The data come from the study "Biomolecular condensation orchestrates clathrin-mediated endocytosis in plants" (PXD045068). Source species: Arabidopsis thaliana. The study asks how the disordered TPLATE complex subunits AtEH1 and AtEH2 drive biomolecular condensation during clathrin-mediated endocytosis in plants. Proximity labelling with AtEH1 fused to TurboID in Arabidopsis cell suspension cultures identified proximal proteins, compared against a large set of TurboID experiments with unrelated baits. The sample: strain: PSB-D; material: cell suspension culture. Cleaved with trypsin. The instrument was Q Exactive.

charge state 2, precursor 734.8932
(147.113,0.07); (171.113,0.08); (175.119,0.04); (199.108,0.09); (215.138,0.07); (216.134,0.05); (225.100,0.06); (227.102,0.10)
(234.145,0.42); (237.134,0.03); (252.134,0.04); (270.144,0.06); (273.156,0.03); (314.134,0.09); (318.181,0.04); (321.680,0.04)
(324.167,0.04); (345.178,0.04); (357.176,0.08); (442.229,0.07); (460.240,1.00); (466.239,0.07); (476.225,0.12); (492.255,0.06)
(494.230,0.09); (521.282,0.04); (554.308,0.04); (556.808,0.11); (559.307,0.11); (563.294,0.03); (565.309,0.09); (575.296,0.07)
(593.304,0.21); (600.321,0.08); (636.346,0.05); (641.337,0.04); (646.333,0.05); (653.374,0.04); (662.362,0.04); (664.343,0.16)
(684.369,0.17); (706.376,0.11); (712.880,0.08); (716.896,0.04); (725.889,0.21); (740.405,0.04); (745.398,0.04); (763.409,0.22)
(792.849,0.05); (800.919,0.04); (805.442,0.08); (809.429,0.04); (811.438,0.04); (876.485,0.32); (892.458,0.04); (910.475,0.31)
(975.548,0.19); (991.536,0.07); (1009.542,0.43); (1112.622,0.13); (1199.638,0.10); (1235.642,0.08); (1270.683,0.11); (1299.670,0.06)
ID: TPASHVAVFVPESK
Certainty: 99%
Mods: none
Molecular formula: C67H105N17O20
Calculated monoisotopic mass: 1467.7722 Da
Bonds covered: 12 of 13
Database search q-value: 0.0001
Order not fixed by the main ion series: P11-E12
Interpreted peaks: 147.11: y1; 171.11: a2; 199.11: b2; 216.13: y2-H2O; 227.10: internal PE; 234.15: y2; 237.13: internal HV; 252.13: b3-H2O; 270.14: b3; 314.13: internal PES; 318.18: internal AVF; 324.17: internal SHV; 345.18: y3-H2O; 357.18: b4; 442.23: y4-H2O; 460.24: y4; 466.24: a5; 476.23: b5-H2O; 492.26: internal PASHV; 494.23: b5; 556.81: y10++; 559.31: y5; 563.29: internal PASHVA; 565.31: a6; 575.30: b6-H2O; 593.30: b6; 600.32: y11++; 636.35: a7; 646.33: b7-H2O; 664.34: b7; 684.37: y13++; 706.38: y6; 725.89: parent-H2O++; 745.40: b8-H2O; 763.41: b8; 805.44: y7; 876.49: y8; 892.46: b9-H2O; 910.48: b9; 975.55: y9; 991.54: b10-H2O; 1009.54: b10; 1199.64: y11; 1235.64: b12; 1270.68: y12